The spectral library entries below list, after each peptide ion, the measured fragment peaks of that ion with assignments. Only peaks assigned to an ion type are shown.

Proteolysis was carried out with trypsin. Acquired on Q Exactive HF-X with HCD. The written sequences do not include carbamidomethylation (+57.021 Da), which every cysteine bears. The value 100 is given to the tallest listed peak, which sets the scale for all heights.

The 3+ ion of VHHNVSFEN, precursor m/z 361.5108
102.057 = 42.6 "E immonium"
110.073 = 20.1 "H immonium"
120.083 = 100.0 "F immonium"
133.063 = 60.1 "y1"
252.112 = 8.9 "int HN"
294.161 = 17.7 "b5^2"
328.671 = 42.5 "b6-H2O^2"
337.678 = 22.4 "b6^2"
374.198 = 11.2 "b3"
402.211 = 16.0 "b7-H2O^2"
411.212 = 13.9 "b7^2"
488.242 = 13.1 "b4"
587.311 = 10.9 "b5"
656.336 = 35.8 "b6-H2O"
674.340 = 15.8 "b6"
821.421 = 9.4 "b7"
Confidence in the match: 0.99

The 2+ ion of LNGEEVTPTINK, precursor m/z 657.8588
129.104 = 33.3 "y1-H2O"
130.089 = 17.6 "y1-NH3"
147.115 = 39.8 "y1"
211.111 = 24.3 "b2-NH3"
228.138 = 52.3 "b2"
261.159 = 39.9 "y2"
285.159 = 23.3 "b3"
572.350 = 100.0 "y5"
673.398 = 76.5 "y6"
772.469 = 46.7 "y7"
901.511 = 42.2 "y8"
1087.582 = 54.0 "y10"
Confidence in the match: 0.99

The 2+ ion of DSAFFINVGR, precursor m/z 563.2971
120.083 = 53.7 "F immonium"
175.074 = 12.4 "a2"
185.059 = 47.1 "b2-H2O"
203.069 = 16.4 "b2"
232.144 = 9.8 "y2"
256.097 = 65.8 "b3-H2O"
274.107 = 35.1 "b3"
445.258 = 38.3 "y4"
558.345 = 66.0 "y5"
705.416 = 100.0 "y6"
852.485 = 49.1 "y7"
923.521 = 13.4 "y8"
Confidence in the match: 0.99

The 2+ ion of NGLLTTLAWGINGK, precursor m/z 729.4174
172.074 = 42.9 "b2"
285.160 = 100.0 "b3"
318.181 = 22.7 "y3"
488.294 = 27.9 "y5"
674.371 = 21.2 "y6"
745.410 = 33.3 "y7"
959.544 = 23.3 "y9"
1060.594 = 44.5 "y10"
1173.679 = 33.4 "y11"
Confidence in the match: 0.99

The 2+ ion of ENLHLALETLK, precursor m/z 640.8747
110.073 = 53.1 "H immonium"
129.104 = 77.0 "y1-H2O"
130.088 = 42.8 "y1-NH3"
147.115 = 90.0 "y1"
244.096 = 61.0 "b2"
260.200 = 28.9 "y2"
361.250 = 27.0 "y3"
462.786 = 54.1 "y8^2"
476.229 = 29.0 "b4-H2O"
494.242 = 40.6 "b4"
631.868 = 100.0 "prec-H2O^2"
674.418 = 64.9 "y6"
787.504 = 67.4 "y7"
924.566 = 44.0 "y8"
Confidence in the match: 0.99